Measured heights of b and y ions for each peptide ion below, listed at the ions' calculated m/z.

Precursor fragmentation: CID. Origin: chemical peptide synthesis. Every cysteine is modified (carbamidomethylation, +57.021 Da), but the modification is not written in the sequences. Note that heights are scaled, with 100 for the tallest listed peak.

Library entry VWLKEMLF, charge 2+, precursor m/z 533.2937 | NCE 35
166.09 14 y1
279.17 6 y2
286.15 47 b2
399.24 10 b3
410.21 1 y3
450.75 11 b7++
483.76 8 y7++
656.38 2 b5
667.35 20 y5
780.43 100 y6
787.42 11 b6
900.50 50 b7
966.51 4 y7

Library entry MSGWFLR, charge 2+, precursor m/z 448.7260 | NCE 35
175.12 5 y1
219.08 28 b2
276.10 10 b3
288.20 8 y2
311.18 4 y4++
339.69 2 y5++
383.21 2 y6++
435.27 40 y3
462.18 11 b4
609.25 3 b5
621.35 17 y4
678.37 100 y5
722.33 4 b6
765.40 70 y6

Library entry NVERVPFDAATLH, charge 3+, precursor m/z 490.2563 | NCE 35
214.12 13 b2
256.64 2 y5++
269.16 1 y2
299.67 2 b5++
314.16 2 y6++
343.16 3 b3
348.20 3 b6++
370.21 4 y3
421.73 7 b7++
436.22 21 y8++
441.25 11 y4
512.28 8 y5
514.76 7 b9++
550.28 3 b10++
563.80 9 y10++
598.33 12 b5
600.80 2 b11++
627.31 26 y6
628.33 100 y11++
657.35 2 b12++
677.86 6 y12++
695.38 4 b6
774.38 3 y7
842.45 1 b7
871.43 2 y8

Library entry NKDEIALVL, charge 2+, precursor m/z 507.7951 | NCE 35
231.17 10 y2
243.15 4 b2
344.25 2 y3
392.71 10 b7++
415.29 5 y4
442.25 100 b8++
487.21 1 b4
600.30 7 b5
671.34 5 b6
772.45 2 y7
784.42 27 b7
883.49 9 b8

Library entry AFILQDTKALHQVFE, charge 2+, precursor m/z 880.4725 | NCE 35
295.13 4 y2
332.20 26 b3
445.28 14 b4
522.26 10 y4
551.32 2 b10++
573.34 9 b5
619.85 19 b11++
658.34 5 y11++
659.31 42 y5
683.88 53 b12++
688.37 11 b6
714.88 23 y12++
733.41 100 b13++
771.42 21 y13++
772.40 17 y6
789.41 14 b7
806.95 71 b14++
843.44 17 y7
844.95 10 y14++
917.51 5 b8
971.53 13 y8
988.55 15 b9
1072.58 24 y9
1101.63 44 b10
1187.61 24 y10
1238.69 37 b11
1315.66 11 y11
1366.75 5 b12
1428.75 7 y12
1465.82 3 b13

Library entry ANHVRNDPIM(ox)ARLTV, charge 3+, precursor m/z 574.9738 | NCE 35
186.09 2 b2
289.66 2 b5++
323.15 9 b3
346.68 2 b6++
404.20 100 b7++
422.21 5 b4
452.72 25 b8++
458.77 18 y8++
488.32 2 y4
509.26 21 b9++
516.28 3 y9++
559.36 10 y5
582.78 3 b10++
618.30 1 b11++
651.35 19 y11++
692.36 2 b6
696.35 3 b12++
700.89 49 y12++
706.39 43 y6
752.89 5 b13++
769.42 36 y13++
803.42 9 b14++
807.39 14 b7
819.48 4 y7
904.44 2 b8
916.53 80 y8
1017.52 1 b9